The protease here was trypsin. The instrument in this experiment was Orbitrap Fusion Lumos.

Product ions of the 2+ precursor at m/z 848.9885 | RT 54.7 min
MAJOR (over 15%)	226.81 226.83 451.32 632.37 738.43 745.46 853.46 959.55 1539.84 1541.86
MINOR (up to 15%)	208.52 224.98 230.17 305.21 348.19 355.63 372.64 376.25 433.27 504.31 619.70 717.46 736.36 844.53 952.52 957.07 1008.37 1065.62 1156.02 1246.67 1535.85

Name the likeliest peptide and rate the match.
* [TMTpro]-AQQIVDATDK[TMTpro] (confidence 99%)

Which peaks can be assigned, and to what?
451.32 = y1, 738.43 = y4, 853.46 = y5, 952.52 = y6, 1065.62 = y7, 376.25 = b1, 504.31 = b2, 632.37 = b3, 745.46 = b4, 844.53 = b5, 959.55 = b6, 1246.67 = b9, 717.46 = a4, 305.21 = whole tag

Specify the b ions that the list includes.
b1, b2, b3, b4, b5, b6 and b9.

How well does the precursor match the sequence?
A theoretical m/z of 848.9899 puts the error at -1.6 ppm.

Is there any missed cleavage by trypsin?
No missed cleavages.

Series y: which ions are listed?
y1, y4, y5, y6 and y7.